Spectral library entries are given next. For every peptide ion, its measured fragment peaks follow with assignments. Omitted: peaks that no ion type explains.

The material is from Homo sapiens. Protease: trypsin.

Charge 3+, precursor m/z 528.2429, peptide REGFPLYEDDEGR
120.081 ; intensité 16 = F immonium
136.076 ; intensité 100 = Y immonium
175.119 ; intensité 11 = y1
232.140 ; intensité 11 = y2
361.183 ; intensité 18 = y3
462.247 ; intensité 12 = a4
476.209 ; intensité 13 = y4
490.240 ; intensité 90 = b4
587.293 ; intensité 13 = b5
591.236 ; intensité 28 = y5
672.382 ; intensité 25 = a6
700.377 ; intensité 59 = b6
702.270 ; intensité 11 = y6-18
720.278 ; intensité 44 = y6
883.340 ; intensité 49 = y7
996.434 ; intensité 8 = y8
Conf.: almost certain